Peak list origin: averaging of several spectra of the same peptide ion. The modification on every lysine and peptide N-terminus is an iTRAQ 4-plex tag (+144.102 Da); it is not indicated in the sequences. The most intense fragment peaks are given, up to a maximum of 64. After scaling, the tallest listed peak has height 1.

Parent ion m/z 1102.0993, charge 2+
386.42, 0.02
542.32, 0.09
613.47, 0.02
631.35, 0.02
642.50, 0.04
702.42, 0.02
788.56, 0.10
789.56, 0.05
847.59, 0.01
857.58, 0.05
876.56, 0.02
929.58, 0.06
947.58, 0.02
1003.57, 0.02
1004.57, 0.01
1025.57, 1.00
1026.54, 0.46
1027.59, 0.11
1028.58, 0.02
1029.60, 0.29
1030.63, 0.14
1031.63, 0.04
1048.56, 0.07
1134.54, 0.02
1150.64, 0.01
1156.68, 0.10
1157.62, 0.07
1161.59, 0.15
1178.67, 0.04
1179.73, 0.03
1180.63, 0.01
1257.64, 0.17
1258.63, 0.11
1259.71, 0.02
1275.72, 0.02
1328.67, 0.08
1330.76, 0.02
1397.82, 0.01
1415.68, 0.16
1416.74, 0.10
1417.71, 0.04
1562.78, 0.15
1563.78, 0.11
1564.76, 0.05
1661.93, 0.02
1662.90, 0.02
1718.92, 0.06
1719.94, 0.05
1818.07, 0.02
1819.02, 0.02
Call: IQVGVFSATMPPEALEITR, confident, 99%
Matched intensity: 84%
Backbone bonds with an ion: 12 of 18
Assignments: 542.32 -> b(4), 631.35 -> y(5), 702.42 -> y(6), 788.56 -> b(6), 789.56 -> b(6) M+1, 857.58 -> b(7)-H2O, 929.58 -> b(8)-NH3, 1025.57 -> y(9), 1026.54 -> y(9) M+1, 1029.60 -> b(9)-H2O, 1030.63 -> b(9)-H2O M+1, 1156.68 -> y(10), 1157.62 -> y(10) M+1, 1161.59 -> b(10)-NH3, 1178.67 -> b(10), 1179.73 -> b(10) M+1, 1257.64 -> y(11), 1275.72 -> b(11), 1328.67 -> y(12), 1415.68 -> y(13), 1416.74 -> y(13) M+1, 1562.78 -> y(14), 1563.78 -> y(14) M+1, 1661.93 -> y(15), 1662.90 -> y(15) M+1, 1718.92 -> y(16), 1719.94 -> y(16) M+1, 1818.07 -> y(17), 1819.02 -> y(17) M+1

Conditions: Derived from Arabidopsis thaliana. The method of fragmentation was CID. Fragment m/z values are accurate only to about 0.5.